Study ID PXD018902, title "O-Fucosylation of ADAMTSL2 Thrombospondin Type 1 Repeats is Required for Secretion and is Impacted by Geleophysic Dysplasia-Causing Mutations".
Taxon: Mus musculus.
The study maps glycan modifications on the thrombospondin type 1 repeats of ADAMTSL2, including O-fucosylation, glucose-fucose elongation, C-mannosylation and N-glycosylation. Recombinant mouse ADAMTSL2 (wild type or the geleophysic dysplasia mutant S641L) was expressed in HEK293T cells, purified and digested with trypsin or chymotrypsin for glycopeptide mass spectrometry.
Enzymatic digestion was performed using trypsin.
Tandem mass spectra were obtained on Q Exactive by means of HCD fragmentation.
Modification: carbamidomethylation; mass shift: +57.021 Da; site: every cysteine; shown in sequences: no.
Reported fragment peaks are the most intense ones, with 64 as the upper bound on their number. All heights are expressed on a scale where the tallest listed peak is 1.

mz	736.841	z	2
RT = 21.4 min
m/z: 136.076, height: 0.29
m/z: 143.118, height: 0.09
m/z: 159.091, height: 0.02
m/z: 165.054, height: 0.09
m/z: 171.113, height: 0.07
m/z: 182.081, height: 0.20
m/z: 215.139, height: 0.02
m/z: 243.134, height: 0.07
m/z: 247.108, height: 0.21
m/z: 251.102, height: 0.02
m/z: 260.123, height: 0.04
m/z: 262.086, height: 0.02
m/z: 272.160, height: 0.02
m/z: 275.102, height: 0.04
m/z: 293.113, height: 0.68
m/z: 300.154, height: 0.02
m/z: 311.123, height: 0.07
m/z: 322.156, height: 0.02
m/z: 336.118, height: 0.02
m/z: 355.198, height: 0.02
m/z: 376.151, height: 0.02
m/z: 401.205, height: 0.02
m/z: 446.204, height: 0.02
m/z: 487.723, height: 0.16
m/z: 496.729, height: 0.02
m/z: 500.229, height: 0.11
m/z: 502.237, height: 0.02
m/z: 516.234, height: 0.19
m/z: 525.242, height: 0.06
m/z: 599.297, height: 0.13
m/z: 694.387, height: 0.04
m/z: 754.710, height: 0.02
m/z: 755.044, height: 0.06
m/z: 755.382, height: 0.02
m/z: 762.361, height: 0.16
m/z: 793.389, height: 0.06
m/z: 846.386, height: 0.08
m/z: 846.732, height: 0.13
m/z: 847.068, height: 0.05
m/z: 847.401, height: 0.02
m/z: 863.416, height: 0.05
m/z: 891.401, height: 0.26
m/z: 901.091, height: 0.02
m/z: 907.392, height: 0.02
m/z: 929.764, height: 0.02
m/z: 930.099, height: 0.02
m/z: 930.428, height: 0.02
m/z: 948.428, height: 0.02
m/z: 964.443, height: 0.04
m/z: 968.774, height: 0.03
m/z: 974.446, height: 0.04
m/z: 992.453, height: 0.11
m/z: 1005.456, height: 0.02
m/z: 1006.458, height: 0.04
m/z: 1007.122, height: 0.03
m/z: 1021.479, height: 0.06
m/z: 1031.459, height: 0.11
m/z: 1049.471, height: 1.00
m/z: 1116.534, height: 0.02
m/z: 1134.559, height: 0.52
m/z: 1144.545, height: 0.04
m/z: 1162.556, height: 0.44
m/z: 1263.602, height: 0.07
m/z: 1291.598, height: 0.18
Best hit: RPMDVYETGIEY (prob. 0.99)
Modified residues: none | Elemental formula: C65H97N15O22S | Organism: Mus musculus
Interpreted peaks: 136.08 Imm-Y, 143.12 int GI-28, 171.11 int GI, 182.08 y1, 215.14 int IE-28, 243.13 int IE, 272.16 int TGI, 293.11 y2-18, 300.15 int GIE, 311.12 y2, 401.21 int ETGI, 446.20 b7(2+), 487.72 b8-18(2+), 496.73 b8(2+), 500.23 b4, 516.23 b9-18(2+), 525.24 b9(2+), 599.30 b5, 762.36 b6, 891.40 b7, 974.45 b8-18, 992.45 b8, 1021.48 a9, 1031.46 b9-18, 1049.47 b9, 1134.56 a10, 1144.55 b10-18, 1162.56 b10, 1263.60 a11, 1291.60 b11